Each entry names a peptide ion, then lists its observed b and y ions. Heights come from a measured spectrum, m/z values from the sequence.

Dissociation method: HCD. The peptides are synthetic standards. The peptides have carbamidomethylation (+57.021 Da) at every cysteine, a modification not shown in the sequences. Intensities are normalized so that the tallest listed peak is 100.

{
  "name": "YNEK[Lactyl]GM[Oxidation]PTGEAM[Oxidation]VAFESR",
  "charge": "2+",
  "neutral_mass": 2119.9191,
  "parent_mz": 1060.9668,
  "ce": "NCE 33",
  "peaks": [[175.119, 73, "y1"], [262.151, 98, "y2"], [278.114, 93, "b2"], [391.194, 27, "y3"], [407.156, 35, "b3"], [538.262, 56, "y4"], [609.299, 71, "y5"], [708.367, 44, "y6"], [1112.504, 43, "y10"], [1310.604, 100, "y12"], [1514.661, 31, "y14"]]
}

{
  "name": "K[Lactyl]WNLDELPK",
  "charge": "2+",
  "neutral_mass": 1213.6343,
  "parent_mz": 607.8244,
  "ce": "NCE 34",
  "peaks": [[147.113, 18, "y1"], [244.166, 100, "y2"], [357.250, 14, "y3"], [387.203, 25, "b2"], [486.292, 14, "y4"], [501.246, 17, "b3"], [601.319, 14, "y5"], [614.330, 6, "b4"], [714.403, 16, "y6"], [729.357, 4, "b5"], [828.446, 74, "y7"], [858.399, 4, "b6"], [971.483, 2, "b7"], [1014.525, 34, "y8"]]
}

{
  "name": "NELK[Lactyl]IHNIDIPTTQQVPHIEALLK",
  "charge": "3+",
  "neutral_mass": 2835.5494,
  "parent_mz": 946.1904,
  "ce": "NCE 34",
  "peaks": [[147.113, 21, "y1"], [187.144, 3, "y3++"], [244.093, 21, "b2"], [260.197, 12, "y2"], [357.177, 16, "b3"], [373.281, 3, "y3"], [404.222, 3, "b6++"], [412.255, 8, "y7++"], [444.318, 8, "y4"], [460.782, 18, "y8++"], [557.293, 19, "b4"], [573.361, 11, "y5"], [575.299, 10, "b9++"], [670.377, 8, "b5"], [686.445, 14, "y6"], [787.949, 6, "y14++"], [807.436, 15, "b6"], [823.504, 9, "y7"], [920.556, 100, "y8"], [921.479, 10, "b7"], [1019.625, 17, "y9"], [1034.563, 19, "b8"], [1147.683, 8, "y10"], [1149.590, 67, "b9"], [1240.697, 4, "y21++"], [1262.674, 73, "b10"], [1275.742, 5, "y11"], [1361.760, 5, "y23++"], [1376.790, 6, "y12"], [1477.837, 6, "y13"], [1574.890, 11, "y14"]]
}

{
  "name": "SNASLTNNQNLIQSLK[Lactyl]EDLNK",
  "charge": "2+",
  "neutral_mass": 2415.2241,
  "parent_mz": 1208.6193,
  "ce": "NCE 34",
  "peaks": [[147.113, 42, "y1"], [202.082, 95, "b2"], [261.156, 72, "y2"], [273.119, 73, "b3"], [360.151, 38, "b4"], [374.240, 30, "y3"], [489.267, 59, "y4"], [618.309, 69, "y5"], [818.425, 100, "y6"], [930.428, 24, "b9"], [931.509, 32, "y7"], [1018.542, 79, "y8"], [1146.600, 62, "y9"], [1157.555, 23, "b11"], [1259.684, 56, "y10"], [1372.768, 38, "y11"], [1486.811, 27, "y12"]]
}

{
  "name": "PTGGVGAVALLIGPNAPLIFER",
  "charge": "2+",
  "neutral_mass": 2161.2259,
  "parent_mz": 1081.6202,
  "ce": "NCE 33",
  "peaks": [[175.119, 10, "y1"], [199.108, 8, "b2"], [256.129, 6, "b3"], [304.162, 3, "y2"], [313.151, 24, "b4"], [412.219, 21, "b5"], [451.230, 12, "y3"], [469.241, 6, "b6"], [540.278, 25, "b7"], [564.314, 4, "y4"], [639.346, 17, "b8"], [677.398, 1, "y5"], [710.383, 18, "b9"], [774.451, 14, "y6"], [823.467, 13, "b10"], [845.488, 6, "y7"], [936.551, 8, "b11"], [959.531, 2, "y8"], [1049.635, 1, "b12"], [1056.584, 36, "y9"], [1113.605, 100, "y10"], [1226.689, 58, "y11"], [1339.773, 41, "y12"], [1452.857, 27, "y13"], [1523.894, 43, "y14"], [1622.963, 16, "y15"], [1694.000, 5, "y16"], [1751.021, 15, "y17"], [1850.090, 1, "y18"], [1907.111, 1, "y19"], [1964.133, 1, "y20"]]
}

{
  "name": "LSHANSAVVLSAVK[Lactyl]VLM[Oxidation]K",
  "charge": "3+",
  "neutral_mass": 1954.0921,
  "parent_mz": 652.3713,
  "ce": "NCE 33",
  "peaks": [[147.113, 36, "y1"], [201.123, 15, "b2"], [262.135, 6, "b5++"], [294.148, 28, "y2"], [390.704, 11, "b8++"], [407.232, 24, "y3"], [409.219, 7, "b4"], [440.238, 7, "b9++"], [506.301, 17, "y4"], [681.331, 35, "b7"], [706.417, 24, "y5"], [780.400, 100, "b8"], [805.485, 24, "y6"], [876.522, 12, "y7"], [879.468, 54, "b9"], [963.554, 43, "y8"], [1076.638, 12, "y9"]]
}